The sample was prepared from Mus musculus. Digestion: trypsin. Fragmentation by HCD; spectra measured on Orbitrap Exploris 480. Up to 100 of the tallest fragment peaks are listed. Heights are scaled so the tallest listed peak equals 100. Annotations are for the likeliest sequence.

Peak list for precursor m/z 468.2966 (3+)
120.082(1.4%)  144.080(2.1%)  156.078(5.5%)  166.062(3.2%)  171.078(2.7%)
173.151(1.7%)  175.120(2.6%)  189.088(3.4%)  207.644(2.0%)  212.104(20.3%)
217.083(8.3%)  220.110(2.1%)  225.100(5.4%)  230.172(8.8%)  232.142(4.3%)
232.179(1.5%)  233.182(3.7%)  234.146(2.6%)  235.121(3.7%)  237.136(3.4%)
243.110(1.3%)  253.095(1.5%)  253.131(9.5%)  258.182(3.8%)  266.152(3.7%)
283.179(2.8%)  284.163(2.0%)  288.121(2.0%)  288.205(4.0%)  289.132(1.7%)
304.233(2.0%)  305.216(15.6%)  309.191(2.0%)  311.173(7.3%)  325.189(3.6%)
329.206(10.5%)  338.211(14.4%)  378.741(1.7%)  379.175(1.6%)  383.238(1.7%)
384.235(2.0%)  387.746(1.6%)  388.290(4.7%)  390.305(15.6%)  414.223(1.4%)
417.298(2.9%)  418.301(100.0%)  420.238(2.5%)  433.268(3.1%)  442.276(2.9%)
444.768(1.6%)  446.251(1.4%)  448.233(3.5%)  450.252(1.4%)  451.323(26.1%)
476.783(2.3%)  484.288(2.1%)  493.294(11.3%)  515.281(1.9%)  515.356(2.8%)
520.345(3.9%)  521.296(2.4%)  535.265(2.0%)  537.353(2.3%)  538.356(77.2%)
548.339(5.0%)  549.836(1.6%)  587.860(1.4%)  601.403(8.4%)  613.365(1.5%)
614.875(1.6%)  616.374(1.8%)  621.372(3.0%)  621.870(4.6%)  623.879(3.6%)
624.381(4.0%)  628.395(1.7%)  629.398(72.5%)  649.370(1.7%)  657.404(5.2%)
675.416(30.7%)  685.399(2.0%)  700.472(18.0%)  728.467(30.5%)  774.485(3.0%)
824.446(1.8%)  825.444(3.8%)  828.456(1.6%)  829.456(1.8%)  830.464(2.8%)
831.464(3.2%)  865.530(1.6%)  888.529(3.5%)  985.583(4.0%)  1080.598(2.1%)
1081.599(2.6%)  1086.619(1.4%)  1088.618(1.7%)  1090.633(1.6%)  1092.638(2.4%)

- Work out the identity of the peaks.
  212.104  internal PN
225.100  internal HS
237.136  internal VH
305.216  tag ion
311.173  internal PNV
329.206  y3-H2O++
338.211  y3++
378.741  y4-H2O++
387.746  y4++
390.305  a1
418.301  b1
433.268  b5++
444.768  y5++
448.233  internal PNVH
451.323  y1
476.783  b6++
484.288  y6-H2O++
493.294  y6++
515.356  b2
520.345  y2-H2O
535.265  internal PNVHS
538.356  y2
601.403  a3
629.398  b3
657.404  y3-H2O
675.416  y3
700.472  a4
728.467  b4
774.485  y4
865.530  b5
888.529  y5
985.583  y6

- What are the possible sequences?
  (tmtpro)-LPNVHSK(tmtpro), probability 0.99

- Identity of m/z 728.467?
  The signal at m/z 728.467 corresponds to b4, namely the first 4 residues (LPNV), charge 1+.

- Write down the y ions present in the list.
  y1, y2, y3, y4, y5 and y6.

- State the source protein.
  Aminoacyl tRNA synthase complex-interacting multifunctional protein 2 (Aimp2, Q8R010), residues 27 to 33.